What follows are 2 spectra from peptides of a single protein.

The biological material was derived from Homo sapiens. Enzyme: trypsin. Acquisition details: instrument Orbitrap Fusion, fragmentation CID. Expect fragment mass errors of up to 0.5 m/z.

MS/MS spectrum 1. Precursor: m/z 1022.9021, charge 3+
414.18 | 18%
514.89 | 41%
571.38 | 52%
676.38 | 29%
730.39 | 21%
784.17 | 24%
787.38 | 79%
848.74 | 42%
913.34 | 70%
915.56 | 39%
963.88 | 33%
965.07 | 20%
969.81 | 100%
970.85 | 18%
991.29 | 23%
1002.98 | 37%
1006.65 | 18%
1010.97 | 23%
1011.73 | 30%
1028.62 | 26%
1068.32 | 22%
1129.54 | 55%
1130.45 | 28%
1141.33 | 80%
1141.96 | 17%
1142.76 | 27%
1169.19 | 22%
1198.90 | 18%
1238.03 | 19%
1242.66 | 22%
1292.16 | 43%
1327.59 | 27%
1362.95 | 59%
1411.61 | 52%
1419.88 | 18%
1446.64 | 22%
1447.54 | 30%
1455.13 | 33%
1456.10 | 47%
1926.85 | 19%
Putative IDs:
#1 (tmt)-IAAGEK(tmt)IPLSQEEITLQGHAFEAR - near certain
Fragment assignments:
414.18  b2
514.89  b6++ or y9++
571.38  b7++
676.38  b9++
730.39  y6
784.17  b11++
787.38  y7
848.74  b12++
913.34  b13++
915.56  y8
963.88  y17++
969.81  b14++
1010.97  y18-H2O++ or b15-H2O++
1028.62  b6 or y9
1129.54  y10
1130.45  y10 isotope
1141.96  b7
1169.19  b18++
1198.90  y19++
1238.03  b19++
1242.66  y11
1292.16  y21++
1327.59  y22++
1362.95  y23++
1411.61  b22++
1446.64  b23++

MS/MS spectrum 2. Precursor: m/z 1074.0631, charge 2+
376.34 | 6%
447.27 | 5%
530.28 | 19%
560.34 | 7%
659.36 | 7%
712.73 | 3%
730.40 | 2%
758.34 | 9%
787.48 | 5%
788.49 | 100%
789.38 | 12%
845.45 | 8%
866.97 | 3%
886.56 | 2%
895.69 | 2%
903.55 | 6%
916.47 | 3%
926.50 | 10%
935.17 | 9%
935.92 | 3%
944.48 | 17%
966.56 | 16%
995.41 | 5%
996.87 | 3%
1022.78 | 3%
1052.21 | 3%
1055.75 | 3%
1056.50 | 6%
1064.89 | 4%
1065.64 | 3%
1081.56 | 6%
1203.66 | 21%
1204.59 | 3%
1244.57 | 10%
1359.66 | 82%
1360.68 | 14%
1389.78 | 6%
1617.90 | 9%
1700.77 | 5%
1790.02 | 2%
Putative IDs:
#1 (tmt)-QGDEVSVHYDPMIAK(tmt) - near certain
Fragment assignments:
376.34  y1
447.27  y2
530.28  b3
560.34  y3
659.36  b4
730.40  a5
758.34  b5
788.49  y5
789.38  y5 isotope
845.45  b6
866.97  y13++
895.69  y14++
903.55  y6
916.47  a7
926.50  b7-H2O
944.48  b7
1081.56  b8
1203.66  y8
1204.59  y8 isotope
1244.57  b9
1359.66  b10
1360.68  b10 isotope
1389.78  y10
1617.90  y12
1700.77  b13
1790.02  y14

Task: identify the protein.
Methylcrotonoyl-CoA carboxylase subunit alpha, mitochondrial (MCCC1, Q96RQ3).

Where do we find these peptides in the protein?
IAAGEKIPLSQEEITLQGHAFEAR (362-385), QGDEVSVHYDPMIAK (422-436).

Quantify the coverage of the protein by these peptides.
Residues covered: 39; residues in the protein: 725; coverage: 5%.